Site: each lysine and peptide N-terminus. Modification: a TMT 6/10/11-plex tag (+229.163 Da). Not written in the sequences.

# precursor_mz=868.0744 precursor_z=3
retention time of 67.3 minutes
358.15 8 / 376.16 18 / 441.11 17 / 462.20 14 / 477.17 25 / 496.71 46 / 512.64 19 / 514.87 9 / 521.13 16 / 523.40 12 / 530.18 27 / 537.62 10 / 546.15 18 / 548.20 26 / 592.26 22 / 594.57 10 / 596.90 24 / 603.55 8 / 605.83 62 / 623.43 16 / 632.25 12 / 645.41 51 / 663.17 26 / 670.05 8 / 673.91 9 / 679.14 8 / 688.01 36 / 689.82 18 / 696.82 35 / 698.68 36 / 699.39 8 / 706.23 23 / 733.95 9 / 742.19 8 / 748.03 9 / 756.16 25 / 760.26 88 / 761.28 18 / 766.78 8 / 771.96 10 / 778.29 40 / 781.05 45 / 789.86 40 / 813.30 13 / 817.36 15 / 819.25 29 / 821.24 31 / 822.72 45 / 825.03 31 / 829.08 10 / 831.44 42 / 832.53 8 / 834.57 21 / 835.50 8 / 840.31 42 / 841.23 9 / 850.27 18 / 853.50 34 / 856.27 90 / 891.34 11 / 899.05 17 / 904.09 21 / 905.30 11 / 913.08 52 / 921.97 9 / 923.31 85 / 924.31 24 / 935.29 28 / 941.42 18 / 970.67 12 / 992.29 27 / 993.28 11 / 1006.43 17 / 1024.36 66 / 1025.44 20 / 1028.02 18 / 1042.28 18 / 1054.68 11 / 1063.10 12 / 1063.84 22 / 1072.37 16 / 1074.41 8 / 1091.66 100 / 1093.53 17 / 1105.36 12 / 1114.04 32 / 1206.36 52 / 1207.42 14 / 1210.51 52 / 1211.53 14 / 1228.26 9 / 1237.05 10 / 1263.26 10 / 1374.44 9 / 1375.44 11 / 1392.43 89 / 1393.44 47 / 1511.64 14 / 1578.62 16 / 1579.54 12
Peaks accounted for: -
Rank 1: none found
Measured neutral mass: 2601.201 Da

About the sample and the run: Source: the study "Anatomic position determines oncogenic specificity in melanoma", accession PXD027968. The sample derives from Homo sapiens. Sample details: strain: WM3918; material: melanoma cells; genotype: CRKL overexpression; extract: anti-V5 immunoprecipitation; multiplexed groups: V5-tagged CRKL bait (6 replicates) and untagged CRKL control (5 replicates). Peptides were generated by digestion with trypsin. Measured on Orbitrap Fusion Lumos (CID). Expect fragment mass errors of up to 0.5 m/z.